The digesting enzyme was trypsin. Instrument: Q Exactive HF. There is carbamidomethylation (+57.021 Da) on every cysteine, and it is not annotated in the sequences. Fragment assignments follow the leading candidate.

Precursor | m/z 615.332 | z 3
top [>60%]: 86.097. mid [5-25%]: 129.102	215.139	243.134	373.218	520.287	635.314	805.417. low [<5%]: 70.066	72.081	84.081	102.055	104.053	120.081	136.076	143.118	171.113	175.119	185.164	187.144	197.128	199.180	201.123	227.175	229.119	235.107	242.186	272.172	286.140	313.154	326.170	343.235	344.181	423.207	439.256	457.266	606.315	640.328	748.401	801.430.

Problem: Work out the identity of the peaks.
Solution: 175.12 [y1] | 272.17 [y2] | 373.22 [y3] | 520.29 [y4] | 635.31 [y5] | 748.40 [y6] | 805.42 [y7] | 801.43 [y14++] | 243.13 [b2] | 344.18 [b3] | 457.27 [b4] | 326.17 [b3-H2O] | 439.26 [b4-H2O] | 215.14 [a2] | 143.12 [LG-CO internal] | 171.11 [LG internal] | 201.12 [DL-CO internal] | 229.12 [DL internal] | 242.19 [LK internal] | 286.14 [DLG internal] | 343.24 [TLK internal] | 70.07 [immonium P] | 84.08 [immonium K-NH3] | 86.10 [immonium L/I] | 102.06 [immonium E] | 120.08 [immonium F]

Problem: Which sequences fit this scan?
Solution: IETLKPEDLGLDFTPR
Certainty: very strong

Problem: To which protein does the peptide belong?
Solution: Probable electron transfer flavoprotein subunit beta (CNAG_01870, J9VXD6), residues 216 to 231.

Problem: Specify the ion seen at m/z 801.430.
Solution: The ion y14++ gives the peak at m/z 801.430; it corresponds to the last 14 residues (TLKPEDLGLDFTPR), charge 2+.

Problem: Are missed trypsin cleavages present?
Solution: None were missed.